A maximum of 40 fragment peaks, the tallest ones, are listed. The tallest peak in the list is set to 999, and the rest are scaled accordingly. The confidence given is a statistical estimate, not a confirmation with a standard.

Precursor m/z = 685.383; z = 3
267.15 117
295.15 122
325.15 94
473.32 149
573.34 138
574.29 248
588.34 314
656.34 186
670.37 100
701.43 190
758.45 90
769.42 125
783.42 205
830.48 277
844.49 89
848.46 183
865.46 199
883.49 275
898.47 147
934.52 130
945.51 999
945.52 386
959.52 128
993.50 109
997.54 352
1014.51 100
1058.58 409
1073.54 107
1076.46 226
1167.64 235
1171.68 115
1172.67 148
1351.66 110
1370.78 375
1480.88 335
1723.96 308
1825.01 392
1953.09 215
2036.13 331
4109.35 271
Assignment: TKTENPLVLIDEIDKIGR
Probability: 0.90
Runners-up: none
PTMs: none
Elemental formula: C90H156N24O30
Theoretical neutral mass: 2053.1419 Da
Bond coverage: 11 of 17
Order not fixed by the main ion series: E4-N5, P6-V8, K15-R18
Fragment ions:
473.32 y4
574.29 b5
588.34 y5
701.43 y6
830.48 y7
865.46 b8-H2O
883.49 b8
945.51 y8
1058.58 y9
1171.68 y10
1172.67 y10 M+1
1480.88 y13
1723.96 y15
1825.01 y16
1953.09 y17

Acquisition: Origin (species): Adineta vaga. Sample details: material: whole animal soluble protein extract. Proteins were digested with trypsin. Mass spectrometer: timsTOF Pro.